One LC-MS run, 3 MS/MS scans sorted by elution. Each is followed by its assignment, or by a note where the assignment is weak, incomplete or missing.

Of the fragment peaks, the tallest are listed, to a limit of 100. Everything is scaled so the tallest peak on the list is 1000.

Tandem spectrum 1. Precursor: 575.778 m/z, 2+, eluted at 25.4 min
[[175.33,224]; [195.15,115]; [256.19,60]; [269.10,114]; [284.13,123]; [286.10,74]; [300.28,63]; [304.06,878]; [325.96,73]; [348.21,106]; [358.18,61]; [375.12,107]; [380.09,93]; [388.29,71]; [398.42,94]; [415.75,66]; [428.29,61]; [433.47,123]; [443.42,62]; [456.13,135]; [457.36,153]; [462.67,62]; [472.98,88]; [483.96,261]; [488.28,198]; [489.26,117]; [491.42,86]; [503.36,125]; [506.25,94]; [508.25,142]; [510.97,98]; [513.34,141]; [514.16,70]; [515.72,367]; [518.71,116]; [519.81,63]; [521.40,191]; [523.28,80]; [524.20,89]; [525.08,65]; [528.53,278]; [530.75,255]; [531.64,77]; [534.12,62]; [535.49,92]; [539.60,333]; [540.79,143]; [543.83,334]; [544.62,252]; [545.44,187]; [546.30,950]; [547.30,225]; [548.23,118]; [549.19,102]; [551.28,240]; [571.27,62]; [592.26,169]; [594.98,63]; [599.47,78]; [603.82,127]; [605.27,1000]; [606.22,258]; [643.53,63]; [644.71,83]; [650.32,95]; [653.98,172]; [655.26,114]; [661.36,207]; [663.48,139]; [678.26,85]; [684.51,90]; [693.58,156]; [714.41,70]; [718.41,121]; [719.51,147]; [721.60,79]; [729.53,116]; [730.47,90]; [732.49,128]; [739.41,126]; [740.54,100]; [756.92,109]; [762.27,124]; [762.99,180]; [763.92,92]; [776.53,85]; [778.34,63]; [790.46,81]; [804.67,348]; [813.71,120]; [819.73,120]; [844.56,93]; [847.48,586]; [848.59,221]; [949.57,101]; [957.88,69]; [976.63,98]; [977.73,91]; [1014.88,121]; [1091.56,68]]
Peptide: unassigned
Precursor neutral mass: 1149.541 Da

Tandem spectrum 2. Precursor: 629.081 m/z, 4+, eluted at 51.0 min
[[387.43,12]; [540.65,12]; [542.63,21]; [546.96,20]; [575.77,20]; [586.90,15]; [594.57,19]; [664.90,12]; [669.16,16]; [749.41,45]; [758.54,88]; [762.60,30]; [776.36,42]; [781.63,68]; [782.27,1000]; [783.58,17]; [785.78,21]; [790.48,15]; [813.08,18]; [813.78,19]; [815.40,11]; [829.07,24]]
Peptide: AVAGSHPVAVQC[+57.0215]QEAQLVVTVH[+57.0215]R [very weak]; or AVAGSHPVAVQC[+57.0215]QE[+57.0215]AQLVVTVHR [very weak]
Precursor neutral mass: 2512.295 Da
Assigned peaks (best match):
542.63	y13+++
758.54	y20+++

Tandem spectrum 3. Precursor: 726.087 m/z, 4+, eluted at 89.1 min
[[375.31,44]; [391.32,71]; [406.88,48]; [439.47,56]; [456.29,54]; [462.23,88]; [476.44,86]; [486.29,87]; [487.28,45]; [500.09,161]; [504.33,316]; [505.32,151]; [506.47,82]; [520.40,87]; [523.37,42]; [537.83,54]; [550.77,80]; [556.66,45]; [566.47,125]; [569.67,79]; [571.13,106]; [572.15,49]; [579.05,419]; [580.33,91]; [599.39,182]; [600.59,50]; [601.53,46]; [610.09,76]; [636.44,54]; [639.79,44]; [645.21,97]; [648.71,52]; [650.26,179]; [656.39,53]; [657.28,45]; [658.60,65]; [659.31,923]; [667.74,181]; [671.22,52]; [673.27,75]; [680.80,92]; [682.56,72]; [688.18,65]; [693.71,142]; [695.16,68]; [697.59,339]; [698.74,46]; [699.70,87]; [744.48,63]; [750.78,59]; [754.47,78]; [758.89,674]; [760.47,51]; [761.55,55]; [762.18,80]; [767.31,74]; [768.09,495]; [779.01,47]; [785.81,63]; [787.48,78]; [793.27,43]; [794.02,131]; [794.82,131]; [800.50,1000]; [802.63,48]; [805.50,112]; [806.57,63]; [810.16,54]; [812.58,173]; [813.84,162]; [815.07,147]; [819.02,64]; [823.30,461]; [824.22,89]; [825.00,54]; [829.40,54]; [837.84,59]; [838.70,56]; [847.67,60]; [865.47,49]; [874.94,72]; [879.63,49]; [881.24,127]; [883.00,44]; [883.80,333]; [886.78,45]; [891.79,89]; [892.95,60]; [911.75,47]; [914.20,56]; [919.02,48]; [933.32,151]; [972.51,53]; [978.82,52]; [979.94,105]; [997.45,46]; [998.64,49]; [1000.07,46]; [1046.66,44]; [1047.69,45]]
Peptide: FDKLPGFGDS[+79.9663]IEAQC[+57.0215]GTSVNVHSSLR [strong]
Calculated monoisotopic mass: 2900.3164 Da
Precursor neutral mass: 2900.319 Da
Assigned peaks:
375.31	y3+
391.32	b3+
462.23	y4+
486.29	b4-H2O+
500.09	y9++ or y14-H2O+++
504.33	b4+
579.05	y11++
580.33	b11-H3PO4++
599.39	y5+
600.59	y5+ isotope
645.21	b12-H3PO4++
680.80	y18+++ or b13-H3PO4++
744.48	b14-H3PO4++
768.09	y21+++
800.50	y22+++
805.50	b7+
806.57	b7+ isotope
812.58	y7+
823.30	y15++
998.64	y9+

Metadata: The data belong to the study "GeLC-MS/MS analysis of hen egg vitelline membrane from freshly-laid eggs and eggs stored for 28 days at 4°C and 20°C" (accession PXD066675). This one is from Gallus gallus. Sample conditions: strain: Lohmann Tradition laying hens; material: egg vitelline membrane; time: 28 days storage; treatment: storage at 20 °C. The protease used was trypsin. The data come from LTQ Orbitrap Velos. Low-resolution MS/MS; allow 0.5 m/z on fragment masses.